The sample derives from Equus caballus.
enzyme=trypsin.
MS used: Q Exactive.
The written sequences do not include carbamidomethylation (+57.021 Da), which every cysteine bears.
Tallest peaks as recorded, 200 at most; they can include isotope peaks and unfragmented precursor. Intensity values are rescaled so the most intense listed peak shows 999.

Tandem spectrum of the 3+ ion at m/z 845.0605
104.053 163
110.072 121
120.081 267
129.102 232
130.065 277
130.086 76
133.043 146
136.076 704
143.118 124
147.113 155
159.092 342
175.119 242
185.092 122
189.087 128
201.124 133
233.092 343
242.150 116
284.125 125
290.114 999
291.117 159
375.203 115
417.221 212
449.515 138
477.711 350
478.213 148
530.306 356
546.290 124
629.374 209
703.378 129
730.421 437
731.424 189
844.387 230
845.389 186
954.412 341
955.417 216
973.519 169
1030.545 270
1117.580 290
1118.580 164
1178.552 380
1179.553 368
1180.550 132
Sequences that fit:
1. PYRVYCDMTTESGGWTVIQNR, 90%
Modifications: only the fixed ones
Precursor mass error: +2.8 ppm
Protein match: Fibrinogen beta chain (FGB, F6PH38)
Taxon: Equus caballus
Precursor neutral mass: 2532.160 Da
Order not fixed by the main ion series: P1-R3, V4-D7, M8-E11, G14-W15, I18-N20
Ions assigned: 104.053 immonium M | 133.043 immonium C(cam) | 136.076 immonium Y | 159.092 immonium W | 175.119 y1 | 201.124 int TV | 242.150 int IQ | 417.221 b3 | 477.711 b7++ | 478.213 b7++ 13C | 530.306 y4 | 629.374 y5 | 730.421 y6 | 731.424 y6 13C | 954.412 b7 | 955.417 b7 13C | 973.519 y8 | 1030.545 y9 | 1117.580 y10 | 1118.580 y10 13C